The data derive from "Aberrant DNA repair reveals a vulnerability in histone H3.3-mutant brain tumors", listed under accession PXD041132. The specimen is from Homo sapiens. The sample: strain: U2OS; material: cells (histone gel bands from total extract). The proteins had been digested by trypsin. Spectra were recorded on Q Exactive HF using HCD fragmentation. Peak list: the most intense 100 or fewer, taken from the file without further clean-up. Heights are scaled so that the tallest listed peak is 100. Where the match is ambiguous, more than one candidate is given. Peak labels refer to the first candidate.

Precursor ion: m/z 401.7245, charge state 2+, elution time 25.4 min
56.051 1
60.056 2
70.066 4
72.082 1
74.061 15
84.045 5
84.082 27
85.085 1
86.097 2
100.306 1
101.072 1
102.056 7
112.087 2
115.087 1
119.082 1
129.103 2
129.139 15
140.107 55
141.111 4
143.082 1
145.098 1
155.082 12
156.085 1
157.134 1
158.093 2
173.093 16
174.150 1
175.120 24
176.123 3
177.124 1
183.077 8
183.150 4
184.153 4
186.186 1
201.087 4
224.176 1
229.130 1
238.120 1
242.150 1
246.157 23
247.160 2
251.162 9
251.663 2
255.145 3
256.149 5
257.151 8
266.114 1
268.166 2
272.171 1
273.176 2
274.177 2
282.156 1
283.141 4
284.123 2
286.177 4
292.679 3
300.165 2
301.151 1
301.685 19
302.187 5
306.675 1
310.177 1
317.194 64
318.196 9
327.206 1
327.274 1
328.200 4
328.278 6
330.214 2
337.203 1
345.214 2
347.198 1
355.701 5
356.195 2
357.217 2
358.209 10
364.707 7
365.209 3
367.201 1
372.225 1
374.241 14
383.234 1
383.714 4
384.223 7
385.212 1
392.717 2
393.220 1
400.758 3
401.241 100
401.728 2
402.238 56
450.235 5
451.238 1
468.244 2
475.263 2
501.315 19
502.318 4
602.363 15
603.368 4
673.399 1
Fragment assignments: 74.061 = T immonium, 84.045 = E-18 immonium, 102.056 = a1, 112.087 = R-17 immonium, 115.087 = int(AA-28), 143.082 = int(AA), 158.093 = y1-17, 173.093 = a2, 175.120 = y1, 176.123 = y1+i, 183.077 = b2-18, 201.087 = b2, 229.130 = y2-17, 246.157 = y2, 247.160 = y2+i, 251.162 = y4^2, 251.663 = y4^2+i, 268.166 = int(TK(prop)-18), 284.123 = b3-18, 286.177 = int(TK(prop)), 292.679 = y5-18^2, 300.165 = y3-17, 301.685 = y5^2, 302.187 = y5^2+i, 317.194 = y3, 318.196 = y3+i, 327.206 = int(K(prop)AA), 328.200 = y6-18^2, 337.203 = y6^2, 357.217 = int(ATK(prop)), 392.717 = p-18^2, 393.220 = p-18^2+i, 401.728 = p^2, 468.244 = b4-18, 501.315 = y4, 502.318 = y4+i, 602.363 = y5, 603.368 = y5+i, 673.399 = y6
First choice: EATK(prop)AAR - 0.90
PTMs: propionylation on K4; Molecular formula: C33H59N11O12; Monoisotopic mass: 801.4345 Da; Matched intensity: 42%; Cleavages seen: 6 of 6; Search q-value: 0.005; Source protein: T-complex protein 1 subunit beta (CCT2, P78371); Location: 132-138; Stretches of unproven order: none